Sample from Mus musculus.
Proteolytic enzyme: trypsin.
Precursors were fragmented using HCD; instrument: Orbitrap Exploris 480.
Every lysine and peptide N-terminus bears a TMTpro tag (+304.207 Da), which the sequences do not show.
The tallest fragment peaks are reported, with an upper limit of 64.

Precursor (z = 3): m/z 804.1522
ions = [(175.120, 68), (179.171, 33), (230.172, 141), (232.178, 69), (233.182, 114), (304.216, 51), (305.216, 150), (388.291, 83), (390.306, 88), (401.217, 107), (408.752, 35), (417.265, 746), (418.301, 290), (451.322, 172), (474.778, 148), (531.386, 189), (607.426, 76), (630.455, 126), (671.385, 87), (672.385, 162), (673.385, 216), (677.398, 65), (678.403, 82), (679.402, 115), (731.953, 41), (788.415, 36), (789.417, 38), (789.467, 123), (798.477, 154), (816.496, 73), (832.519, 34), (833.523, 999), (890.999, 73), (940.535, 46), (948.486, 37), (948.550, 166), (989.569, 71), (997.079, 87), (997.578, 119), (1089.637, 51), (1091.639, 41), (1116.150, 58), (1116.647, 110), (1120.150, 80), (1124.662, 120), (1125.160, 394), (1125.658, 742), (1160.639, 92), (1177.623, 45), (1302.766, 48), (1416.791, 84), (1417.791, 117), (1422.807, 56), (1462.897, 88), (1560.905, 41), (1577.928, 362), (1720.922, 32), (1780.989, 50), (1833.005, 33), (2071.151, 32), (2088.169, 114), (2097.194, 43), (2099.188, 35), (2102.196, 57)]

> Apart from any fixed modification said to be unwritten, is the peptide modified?
No, none.

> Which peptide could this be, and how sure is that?
1. ILVGNKNDDPERK [99%]

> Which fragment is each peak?
833.523 (y4), 417.265 (y4++), 1577.928 (b9), 418.301 (b1), 531.386 (b2), 451.322 (y1), 948.550 (y5), 798.477 (precursor-NH3+++), 305.216 (cleaved tag), 474.778 (y5++), 630.455 (b3), 789.467 (b9++), 997.578 (y12++ isotope), 390.306 (a1), 1462.897 (b8), 997.079 (y12++), 607.426 (y2), 890.999 (y10++), 816.496 (y4-NH3), 304.216 (y2++), 1780.989 (y10), 940.535 (y11++), 1177.623 (y7), 1560.905 (b9-NH3), 731.953 (b8++), 408.752 (y4-NH3++)

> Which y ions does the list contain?
y1, y2, y4, y5, y7, y10, y11 and y12.

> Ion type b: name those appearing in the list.
b1, b2, b3, b8 and b9.

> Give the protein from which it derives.
Ras-related protein Rab-35 (Rab35, Q6PHN9), residues 116 to 128.